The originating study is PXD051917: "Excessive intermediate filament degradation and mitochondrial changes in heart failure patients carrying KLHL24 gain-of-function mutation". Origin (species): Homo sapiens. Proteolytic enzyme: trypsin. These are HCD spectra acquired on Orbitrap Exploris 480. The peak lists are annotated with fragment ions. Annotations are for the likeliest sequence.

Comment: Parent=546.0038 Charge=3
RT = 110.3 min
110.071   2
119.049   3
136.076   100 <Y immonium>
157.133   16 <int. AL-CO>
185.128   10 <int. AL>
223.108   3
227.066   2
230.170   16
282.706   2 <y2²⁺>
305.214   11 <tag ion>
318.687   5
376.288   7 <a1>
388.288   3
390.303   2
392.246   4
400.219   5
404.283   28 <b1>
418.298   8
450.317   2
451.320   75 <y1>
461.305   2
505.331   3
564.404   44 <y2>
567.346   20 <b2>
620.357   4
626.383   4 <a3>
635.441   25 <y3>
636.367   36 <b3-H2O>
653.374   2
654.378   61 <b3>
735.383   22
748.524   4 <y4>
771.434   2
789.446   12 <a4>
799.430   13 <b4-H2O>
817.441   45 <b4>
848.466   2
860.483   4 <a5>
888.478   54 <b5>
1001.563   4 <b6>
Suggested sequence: [TMTpro]-VYSYALALK[TMTpro]
ID confidence: almost certain
Alternative assignments: none found
Elemental formula: C66[13C]14H128N12[15N]4O19; Precursor error: +0.2 ppm; Cleavages seen: 8 of 8; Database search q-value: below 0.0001; Protein match: ADP-sugar pyrophosphatase (NUDT5, Q9UKK9); Position in protein: 197-205; Taxon: Homo sapiens; Precursor neutral mass: 1634.990 Da; Stretches of unproven order: none